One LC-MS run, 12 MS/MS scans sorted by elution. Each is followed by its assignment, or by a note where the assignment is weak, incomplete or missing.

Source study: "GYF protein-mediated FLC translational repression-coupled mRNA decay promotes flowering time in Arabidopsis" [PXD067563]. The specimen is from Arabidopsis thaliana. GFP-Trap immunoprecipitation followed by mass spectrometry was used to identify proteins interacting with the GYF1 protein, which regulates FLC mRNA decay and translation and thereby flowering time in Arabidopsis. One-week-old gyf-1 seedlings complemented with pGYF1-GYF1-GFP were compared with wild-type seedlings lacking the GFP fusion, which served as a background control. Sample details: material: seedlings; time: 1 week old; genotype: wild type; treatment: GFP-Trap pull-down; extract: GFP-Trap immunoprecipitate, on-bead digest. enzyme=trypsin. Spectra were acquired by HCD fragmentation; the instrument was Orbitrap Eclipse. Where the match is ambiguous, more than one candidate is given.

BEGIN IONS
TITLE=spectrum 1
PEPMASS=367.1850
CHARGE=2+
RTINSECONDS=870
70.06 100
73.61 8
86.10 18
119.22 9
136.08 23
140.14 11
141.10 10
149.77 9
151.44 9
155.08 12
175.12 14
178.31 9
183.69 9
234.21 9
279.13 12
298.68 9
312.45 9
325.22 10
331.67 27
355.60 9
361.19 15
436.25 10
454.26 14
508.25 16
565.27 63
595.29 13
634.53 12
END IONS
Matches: {"APGFGER": 0.90}
Molecular formula: C32H48N10O10
Calculated mass: 732.3555 Da
Backbone bonds with an ion: 5 of 6
Stretches of unproven order: G5-E6
Peak identities: 70.06 [immonium P] | 141.10 [a2] | 155.08 [int. PG] | 175.12 [y1] | 331.67 [y6^2+] | 361.19 [y3] | 508.25 [y4] | 565.27 [y5]

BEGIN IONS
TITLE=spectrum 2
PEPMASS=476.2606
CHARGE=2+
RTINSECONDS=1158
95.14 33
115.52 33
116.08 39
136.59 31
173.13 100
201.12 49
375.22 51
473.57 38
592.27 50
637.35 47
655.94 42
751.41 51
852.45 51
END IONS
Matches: {"VTNYVVEK": 0.99}
Molecular formula: C43H70N10O14
Calculated mass: 950.5073 Da
Backbone bonds with an ion: 4 of 7
Stretches of unproven order: Y4-V5, V6-K8
Peak identities: 173.13 [a2] | 201.12 [b2] | 375.22 [y3] | 637.35 [y5] | 751.41 [y6] | 852.45 [y7]

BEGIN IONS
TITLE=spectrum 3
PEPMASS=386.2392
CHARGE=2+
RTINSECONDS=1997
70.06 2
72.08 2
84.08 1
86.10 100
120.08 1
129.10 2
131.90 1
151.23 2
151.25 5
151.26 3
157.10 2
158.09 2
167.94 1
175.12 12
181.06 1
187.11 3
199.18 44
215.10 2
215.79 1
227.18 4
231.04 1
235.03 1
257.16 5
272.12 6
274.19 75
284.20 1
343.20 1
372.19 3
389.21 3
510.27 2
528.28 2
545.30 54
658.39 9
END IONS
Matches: {"LIGVDVR": 0.99}
Molecular formula: C34H62N10O10
Calculated mass: 770.4650 Da
Backbone bonds with an ion: 6 of 6
Stretches of unproven order: none
Peak identities: 72.08 [immonium V] | 86.10 [immonium L/I] | 129.10 [int. GV-CO] | 157.10 [int. GV] | 158.09 [y1-NH3] | 175.12 [y1] | 187.11 [int. VD-CO] | 199.18 [a2] | 215.10 [int. VD] | 227.18 [b2] | 257.16 [y2-NH3] | 272.12 [int. GVD] | 274.19 [y2] | 284.20 [b3] | 372.19 [y3-NH3] | 389.21 [y3] | 528.28 [y5-NH3] | 545.30 [y5] | 658.39 [y6]

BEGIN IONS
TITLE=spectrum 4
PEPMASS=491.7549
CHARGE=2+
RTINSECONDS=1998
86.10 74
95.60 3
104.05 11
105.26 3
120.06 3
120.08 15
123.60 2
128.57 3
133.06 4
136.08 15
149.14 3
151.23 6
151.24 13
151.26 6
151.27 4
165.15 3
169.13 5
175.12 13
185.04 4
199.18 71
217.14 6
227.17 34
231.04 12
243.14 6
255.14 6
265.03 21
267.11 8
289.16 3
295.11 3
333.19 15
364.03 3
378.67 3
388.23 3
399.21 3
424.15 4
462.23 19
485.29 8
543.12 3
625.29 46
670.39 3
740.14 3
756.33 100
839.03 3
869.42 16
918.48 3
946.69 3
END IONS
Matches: {"LLMYEASR": 0.99}
Molecular formula: C43H71N11O13S
Calculated mass: 981.4954 Da
Backbone bonds with an ion: 6 of 7
Stretches of unproven order: A6-S7
Peak identities: 86.10 [immonium L/I] | 104.05 [immonium M] | 136.08 [immonium Y] | 175.12 [y1] | 199.18 [a2] | 227.17 [b2] | 267.11 [int. MY-CO] | 295.11 [int. MY] | 333.19 [y3] | 378.67 [y6^2+] | 424.15 [int. MYE] | 462.23 [y4] | 625.29 [y5] | 756.33 [y6] | 869.42 [y7]

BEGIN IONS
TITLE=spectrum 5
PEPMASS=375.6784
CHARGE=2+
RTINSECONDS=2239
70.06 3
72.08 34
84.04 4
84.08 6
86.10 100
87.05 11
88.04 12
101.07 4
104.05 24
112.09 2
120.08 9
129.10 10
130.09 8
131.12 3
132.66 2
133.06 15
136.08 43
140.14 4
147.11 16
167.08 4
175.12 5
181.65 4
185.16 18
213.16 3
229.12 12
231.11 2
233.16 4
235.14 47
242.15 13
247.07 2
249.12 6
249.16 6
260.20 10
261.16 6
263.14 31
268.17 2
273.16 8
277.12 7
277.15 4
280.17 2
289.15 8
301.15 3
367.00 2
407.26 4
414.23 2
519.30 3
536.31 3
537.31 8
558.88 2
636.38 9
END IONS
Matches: unidentified

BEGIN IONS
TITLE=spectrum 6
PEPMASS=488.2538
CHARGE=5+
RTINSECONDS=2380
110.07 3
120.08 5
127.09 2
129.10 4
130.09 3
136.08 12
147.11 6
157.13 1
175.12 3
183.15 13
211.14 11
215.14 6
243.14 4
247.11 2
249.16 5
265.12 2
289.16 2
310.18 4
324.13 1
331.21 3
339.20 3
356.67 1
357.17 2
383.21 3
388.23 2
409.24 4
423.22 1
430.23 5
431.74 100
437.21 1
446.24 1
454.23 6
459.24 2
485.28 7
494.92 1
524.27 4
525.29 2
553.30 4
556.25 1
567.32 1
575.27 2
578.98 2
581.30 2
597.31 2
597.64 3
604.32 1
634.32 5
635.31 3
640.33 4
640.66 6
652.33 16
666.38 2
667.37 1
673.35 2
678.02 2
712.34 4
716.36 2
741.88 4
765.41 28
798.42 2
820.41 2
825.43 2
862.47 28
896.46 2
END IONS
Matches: {"LEYIEGHIHAIHQAIHEDGVR": 0.99}
Molecular formula: C108H165N33O32
Calculated mass: 2436.2298 Da
Backbone bonds with an ion: 14 of 20
Stretches of unproven order: L1-Y3, G6-H7, A10-I11, H12-Q13, G19-V20
Peak identities: 110.07 [immonium H] | 136.08 [immonium Y] | 175.12 [y1] | 215.14 [a2] | 331.21 [y3] | 356.67 [y6^2+] | 446.24 [y4] | 494.92 [y13^3+] | 575.27 [y5] | 581.30 [y10^2+] | 597.31 [y16^3+] | 597.64 [y16^3+ M+1] | 640.33 [y17^3+] | 640.66 [y17^3+ M+1] | 673.35 [y12^2+] | 678.02 [y18^3+] | 712.34 [y6] | 741.88 [y13^2+] | 798.42 [y14^2+] | 825.43 [y7] | 896.46 [y8]

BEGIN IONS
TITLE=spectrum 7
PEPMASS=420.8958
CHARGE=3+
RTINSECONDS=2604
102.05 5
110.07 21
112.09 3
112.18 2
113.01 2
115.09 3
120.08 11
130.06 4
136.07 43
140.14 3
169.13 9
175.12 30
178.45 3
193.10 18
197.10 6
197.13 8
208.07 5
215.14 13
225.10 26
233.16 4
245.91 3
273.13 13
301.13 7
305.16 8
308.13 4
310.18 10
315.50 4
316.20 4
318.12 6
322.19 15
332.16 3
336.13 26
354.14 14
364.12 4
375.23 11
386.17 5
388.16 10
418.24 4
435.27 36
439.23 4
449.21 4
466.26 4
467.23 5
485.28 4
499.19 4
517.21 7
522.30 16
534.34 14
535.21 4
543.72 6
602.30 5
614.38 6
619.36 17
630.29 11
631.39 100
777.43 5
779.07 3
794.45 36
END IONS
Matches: {"LESHYPVLFR": 0.99}
Molecular formula: C60H89N15O15
Calculated mass: 1259.6663 Da
Backbone bonds with an ion: 7 of 9
Stretches of unproven order: L1-S3
Peak identities: 102.05 [immonium E] | 110.07 [immonium H] | 112.09 [immonium R-NH3] | 120.08 [immonium F] | 136.07 [immonium Y] | 169.13 [int. PV-CO] | 175.12 [y1] | 197.10 [int. SH-CO] | 197.13 [int. PV] | 215.14 [a2] | 225.10 [int. SH] | 273.13 [int. HY-CO] | 301.13 [int. HY] | 305.16 [y2-NH3] | 316.20 [y5^2+] | 322.19 [y2] | 336.13 [int. ESH-H2O] | 354.14 [int. ESH] | 388.16 [int. SHY] | 418.24 [y3-NH3] | 435.27 [y3] | 439.23 [a4] | 449.21 [b4-H2O] | 466.26 [y7^2+] | 467.23 [b4] | 517.21 [int. ESHY] | 534.34 [y4] | 630.29 [b5] | 631.39 [y5] | 777.43 [y6-NH3] | 794.45 [y6]

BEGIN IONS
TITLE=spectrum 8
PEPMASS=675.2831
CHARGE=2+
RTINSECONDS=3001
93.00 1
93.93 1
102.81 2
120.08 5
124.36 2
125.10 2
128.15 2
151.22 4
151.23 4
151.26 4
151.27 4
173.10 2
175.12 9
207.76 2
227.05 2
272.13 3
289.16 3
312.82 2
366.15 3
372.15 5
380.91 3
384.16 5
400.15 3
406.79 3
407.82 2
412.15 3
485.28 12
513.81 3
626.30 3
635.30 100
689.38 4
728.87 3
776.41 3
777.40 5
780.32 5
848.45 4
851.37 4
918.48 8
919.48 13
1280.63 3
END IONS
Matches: no reliable match

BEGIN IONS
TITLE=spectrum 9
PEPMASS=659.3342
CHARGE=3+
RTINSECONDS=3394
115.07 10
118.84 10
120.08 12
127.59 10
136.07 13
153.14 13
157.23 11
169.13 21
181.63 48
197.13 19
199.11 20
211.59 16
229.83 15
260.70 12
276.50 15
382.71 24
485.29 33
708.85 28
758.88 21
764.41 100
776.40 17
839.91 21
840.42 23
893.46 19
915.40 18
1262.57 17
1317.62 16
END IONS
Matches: {"TPVYVVTEGHEPPFFTR": 0.90}
Molecular formula: C93H134N22O26
Calculated mass: 1974.9840 Da
Backbone bonds with an ion: 6 of 16
Stretches of unproven order: T1-P2, Y4-V5, T7-H10, P12-R17
Peak identities: 120.08 [immonium F] | 136.07 [immonium Y] | 169.13 [int. PV-CO] | 197.13 [int. PV] | 199.11 [b2] | 382.71 [y6^2+] | 708.85 [y12^2+] | 764.41 [y6] | 839.91 [y14^2+] | 893.46 [y7] | 1317.62 [y11]

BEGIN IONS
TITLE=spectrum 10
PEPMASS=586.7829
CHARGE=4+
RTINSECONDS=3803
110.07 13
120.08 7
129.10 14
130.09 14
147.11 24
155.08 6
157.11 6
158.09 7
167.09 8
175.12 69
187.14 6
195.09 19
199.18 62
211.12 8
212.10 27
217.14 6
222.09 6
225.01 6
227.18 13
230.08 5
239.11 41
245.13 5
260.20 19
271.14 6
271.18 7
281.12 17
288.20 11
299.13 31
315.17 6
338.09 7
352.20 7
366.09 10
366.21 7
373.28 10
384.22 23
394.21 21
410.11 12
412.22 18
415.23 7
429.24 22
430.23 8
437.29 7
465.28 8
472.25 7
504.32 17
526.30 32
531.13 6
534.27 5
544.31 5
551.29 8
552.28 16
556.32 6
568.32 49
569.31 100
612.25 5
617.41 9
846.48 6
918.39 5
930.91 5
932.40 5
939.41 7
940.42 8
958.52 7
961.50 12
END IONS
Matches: unassigned

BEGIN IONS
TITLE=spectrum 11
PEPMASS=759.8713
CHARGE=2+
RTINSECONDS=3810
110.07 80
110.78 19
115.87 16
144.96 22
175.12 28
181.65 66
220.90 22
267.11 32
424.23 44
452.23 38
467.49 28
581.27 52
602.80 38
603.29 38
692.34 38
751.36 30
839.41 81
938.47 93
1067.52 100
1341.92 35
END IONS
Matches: {"GGSLHEVFSELMGR": 0.90}
Molecular formula: C65H103N19O21S
Calculated mass: 1517.7297 Da
Backbone bonds with an ion: 6 of 13
Stretches of unproven order: G1-L4, S9-G13
Peak identities: 110.07 [immonium H] | 175.12 [y1] | 267.11 [int. HE] | 424.23 [a5] | 452.23 [b5] | 581.27 [b6] | 602.80 [y10^2+] | 692.34 [y6] | 751.36 [p-NH3^2+] | 839.41 [y7] | 938.47 [y8] | 1067.52 [y9]

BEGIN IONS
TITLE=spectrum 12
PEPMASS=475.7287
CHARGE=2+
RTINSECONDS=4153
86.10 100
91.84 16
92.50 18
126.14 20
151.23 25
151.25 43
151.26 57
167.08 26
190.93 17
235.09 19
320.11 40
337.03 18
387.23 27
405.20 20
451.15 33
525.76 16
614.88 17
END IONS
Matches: {"MMGMIPSLA": 0.90}
Molecular formula: C40H71N9O11S3
Calculated mass: 949.4435 Da
Backbone bonds with an ion: 3 of 8
Stretches of unproven order: M1-G3, P6-A9
Peak identities: 86.10 [immonium L/I] | 235.09 [a2] | 320.11 [b3] | 387.23 [y4] | 451.15 [b4]